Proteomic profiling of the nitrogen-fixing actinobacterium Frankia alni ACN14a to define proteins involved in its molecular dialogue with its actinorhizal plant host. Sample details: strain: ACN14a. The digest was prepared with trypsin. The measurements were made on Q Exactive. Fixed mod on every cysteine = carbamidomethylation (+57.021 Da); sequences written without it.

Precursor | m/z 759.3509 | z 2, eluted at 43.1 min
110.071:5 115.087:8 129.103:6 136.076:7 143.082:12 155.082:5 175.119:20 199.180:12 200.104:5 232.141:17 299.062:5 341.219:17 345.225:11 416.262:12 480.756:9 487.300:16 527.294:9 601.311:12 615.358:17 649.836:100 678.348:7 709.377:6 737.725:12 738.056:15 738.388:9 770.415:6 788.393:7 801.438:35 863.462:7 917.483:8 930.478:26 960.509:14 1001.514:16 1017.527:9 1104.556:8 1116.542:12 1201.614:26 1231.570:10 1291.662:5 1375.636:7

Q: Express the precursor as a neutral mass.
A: From (m/z − 1.00728) × 2 we get 1516.687 Da.

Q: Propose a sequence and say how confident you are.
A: AAGSDDAEWQAALGR
Estimated confidence: 0.99

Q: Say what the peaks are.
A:
* 115.087 = a2
* 143.082 = b2
* 175.119 = y1
* 200.104 = b3
* 232.141 = y2
* 345.225 = y3
* 416.262 = y4
* 487.300 = y5
* 615.358 = y6
* 801.438 = y7
* 930.478 = y8
* 1001.514 = y9
* 1116.542 = y10
* 1231.570 = y11
* 1375.636 = y13

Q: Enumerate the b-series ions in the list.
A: b2 and b3.